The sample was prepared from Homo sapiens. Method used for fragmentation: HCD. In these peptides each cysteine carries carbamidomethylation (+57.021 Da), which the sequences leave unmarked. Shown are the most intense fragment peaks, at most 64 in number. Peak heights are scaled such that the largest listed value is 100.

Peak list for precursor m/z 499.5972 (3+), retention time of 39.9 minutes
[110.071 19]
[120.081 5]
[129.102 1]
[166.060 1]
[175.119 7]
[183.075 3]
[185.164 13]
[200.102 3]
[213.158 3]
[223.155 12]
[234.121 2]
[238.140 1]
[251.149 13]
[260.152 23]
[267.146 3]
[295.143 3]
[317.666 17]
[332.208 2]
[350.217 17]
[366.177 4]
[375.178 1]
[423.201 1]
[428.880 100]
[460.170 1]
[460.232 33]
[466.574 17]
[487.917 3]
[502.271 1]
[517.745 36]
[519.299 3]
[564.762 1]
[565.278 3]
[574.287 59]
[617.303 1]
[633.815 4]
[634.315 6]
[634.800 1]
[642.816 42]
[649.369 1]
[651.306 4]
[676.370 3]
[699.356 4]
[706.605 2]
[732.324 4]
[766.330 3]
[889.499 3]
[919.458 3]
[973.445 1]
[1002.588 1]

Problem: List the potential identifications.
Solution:
- VLHIDGLDDTSRR (confidence 0.99)

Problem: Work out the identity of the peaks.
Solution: 428.880 [y11 3+], 574.287 [y10 2+], 642.816 [y11 2+], 517.745 [y9 2+], 460.232 [y8 2+], 260.152 [y4 2+], 110.071 [Imm-H], 317.666 [y5 2+], 350.217 [b3], 466.574 [y12 3+], 185.164 [a2], 251.149 [y4-H2O 2+], 175.119 [y1], 634.315 [y11-H2O 2+ isotope], 633.815 [y11-H2O 2+], 732.324 [y6-NH3], 699.356 [y12 2+], 366.177 [y6-H2O 2+], 519.299 [y4], 565.278 [y10-H2O 2+], 919.458 [y8], 213.158 [b2], 332.208 [b3-H2O], 502.271 [y4-NH3], 375.178 [y6 2+], 617.303 [y5-NH3]